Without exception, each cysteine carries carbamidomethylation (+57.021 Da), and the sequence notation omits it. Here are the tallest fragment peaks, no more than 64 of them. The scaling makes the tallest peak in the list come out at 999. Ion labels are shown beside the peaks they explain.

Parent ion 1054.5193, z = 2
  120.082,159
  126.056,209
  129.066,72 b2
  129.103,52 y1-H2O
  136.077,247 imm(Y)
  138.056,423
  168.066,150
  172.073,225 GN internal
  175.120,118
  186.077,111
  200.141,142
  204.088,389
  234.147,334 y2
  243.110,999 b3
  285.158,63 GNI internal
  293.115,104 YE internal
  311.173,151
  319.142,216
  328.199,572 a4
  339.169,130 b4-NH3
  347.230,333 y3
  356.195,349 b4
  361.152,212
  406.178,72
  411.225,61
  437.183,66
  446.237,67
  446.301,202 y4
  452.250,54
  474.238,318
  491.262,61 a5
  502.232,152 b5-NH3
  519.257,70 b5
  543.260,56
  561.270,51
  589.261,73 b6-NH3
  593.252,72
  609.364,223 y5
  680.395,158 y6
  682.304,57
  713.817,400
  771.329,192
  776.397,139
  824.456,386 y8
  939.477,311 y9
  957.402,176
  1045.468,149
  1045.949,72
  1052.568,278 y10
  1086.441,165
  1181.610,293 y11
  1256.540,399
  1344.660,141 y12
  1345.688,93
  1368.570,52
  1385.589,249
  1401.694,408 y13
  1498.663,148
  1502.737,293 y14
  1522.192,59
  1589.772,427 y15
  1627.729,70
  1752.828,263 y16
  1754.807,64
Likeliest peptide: AGNIYSTGYELDGSAYVISK
Est. probability: 99%
Close rivals: nothing close
Modified residues: none; Chemical formula: C94H142N22O33; Monoisotopic mass: 2107.0110 Da; Precursor mass error: +6.2 ppm; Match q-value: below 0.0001; Precursor neutral mass: 2107.024 Da; Stretches of unproven order: A1-G2, G13-S14, S19-K20

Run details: The sample under study is from Arabidopsis thaliana. Experimental condition: strain: Col-0; genotype: wild type; material: seedlings (cotyledons); treatment: lincomycin; time: 6 days after sowing; extract: soluble protein fraction. Protease for the digest: trypsin. The peptides were measured on Q Exactive.